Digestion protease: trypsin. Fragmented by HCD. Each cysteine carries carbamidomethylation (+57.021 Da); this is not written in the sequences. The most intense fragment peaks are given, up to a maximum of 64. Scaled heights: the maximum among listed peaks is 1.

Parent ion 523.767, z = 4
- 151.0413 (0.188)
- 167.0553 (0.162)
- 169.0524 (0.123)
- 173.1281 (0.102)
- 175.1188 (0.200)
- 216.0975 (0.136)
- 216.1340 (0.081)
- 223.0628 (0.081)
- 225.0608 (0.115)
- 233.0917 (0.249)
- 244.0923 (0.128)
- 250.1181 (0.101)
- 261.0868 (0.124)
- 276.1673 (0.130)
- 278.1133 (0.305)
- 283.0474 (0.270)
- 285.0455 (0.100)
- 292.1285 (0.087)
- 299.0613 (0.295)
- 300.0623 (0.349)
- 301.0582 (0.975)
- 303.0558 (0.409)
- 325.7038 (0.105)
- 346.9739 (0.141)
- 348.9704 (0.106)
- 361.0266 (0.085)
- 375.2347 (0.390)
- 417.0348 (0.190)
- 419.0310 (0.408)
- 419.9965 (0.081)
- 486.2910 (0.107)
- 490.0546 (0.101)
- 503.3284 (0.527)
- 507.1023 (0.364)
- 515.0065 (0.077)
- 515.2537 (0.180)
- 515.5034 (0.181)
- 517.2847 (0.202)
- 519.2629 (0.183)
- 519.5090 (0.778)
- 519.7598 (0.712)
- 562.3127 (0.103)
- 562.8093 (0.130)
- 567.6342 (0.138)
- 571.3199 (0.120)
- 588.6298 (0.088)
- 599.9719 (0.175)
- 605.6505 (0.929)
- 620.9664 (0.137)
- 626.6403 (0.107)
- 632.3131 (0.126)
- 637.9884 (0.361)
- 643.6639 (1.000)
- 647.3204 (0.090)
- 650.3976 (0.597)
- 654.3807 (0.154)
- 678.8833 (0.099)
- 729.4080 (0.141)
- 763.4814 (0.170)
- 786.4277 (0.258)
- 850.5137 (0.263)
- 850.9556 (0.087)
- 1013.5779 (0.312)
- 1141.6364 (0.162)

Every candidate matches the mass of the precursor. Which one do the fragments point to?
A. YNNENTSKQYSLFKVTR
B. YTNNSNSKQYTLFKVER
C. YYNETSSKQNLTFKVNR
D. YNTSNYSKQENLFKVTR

YNNENTSKQYSLFKVTR, labeled A.

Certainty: almost certain, 99%
Marked peaks: 175.1188 (y1+), 216.0975 (internal-NT), 216.1340 (internal-SK), 244.0923 (internal-NE), 250.1181 (a2+), 261.0868 (b2-NH3+), 276.1673 (y2+), 278.1133 (b2+), 292.1285 (internal-QY), 325.7038 (y5++), 375.2347 (y3+), 503.3284 (y4+), 519.2629 (precursor-H2O++++), 519.5090 (precursor-NH3++++), 519.7598 (precursor-NH3++++ M+1), 562.3127 (y9-H2O++), 562.8093 (y9-NH3++), 567.6342 (y14+++), 571.3199 (y9++), 605.6505 (y15+++), 643.6639 (y16+++), 650.3976 (y5+), 678.8833 (y11++), 729.4080 (y12++), 763.4814 (y6+), 786.4277 (y13++), 850.5137 (y7+), 850.9556 (y14++), 1013.5779 (y8+), 1141.6364 (y9+)